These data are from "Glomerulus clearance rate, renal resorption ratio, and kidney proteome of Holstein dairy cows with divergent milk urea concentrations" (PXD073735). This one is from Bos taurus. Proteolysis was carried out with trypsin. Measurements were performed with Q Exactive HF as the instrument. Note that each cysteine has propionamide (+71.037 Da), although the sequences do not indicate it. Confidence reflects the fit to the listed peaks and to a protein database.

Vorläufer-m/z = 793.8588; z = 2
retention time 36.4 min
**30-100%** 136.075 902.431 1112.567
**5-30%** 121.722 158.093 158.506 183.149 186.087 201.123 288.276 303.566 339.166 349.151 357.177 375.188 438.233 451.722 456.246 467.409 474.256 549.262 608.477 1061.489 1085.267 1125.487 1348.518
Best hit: NAYLSM(ox)NDISTEGR (strong, 90%)
Modified residues: oxidation on M6
Elemental formula: C64H103N19O26S
Mass error: -0.7 ppm
Matched intensity: 30%
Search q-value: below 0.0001
Protein match: Conglutinin (CGN1, P23805)
Position in protein: 304-317
Neutral mass: 1585.703 Da
Residues whose order the peaks leave open: N1-A2, L4-S5, M6-S10, T11-R14
Labelled peaks:
- b2, 186.087
- b3, 349.151
- b5, 549.262
- b10, 1125.487
- y10-CH4SO, 1061.489
- a2, 158.093
- Imm-Y, 136.075
Apparently also in the isolation window: VTSSVPLPSGGTSSPGR, 2+, precursor 793.41. Ions: b2 201.123, b4 375.188, b5 474.256, y10 902.431, y12 1112.567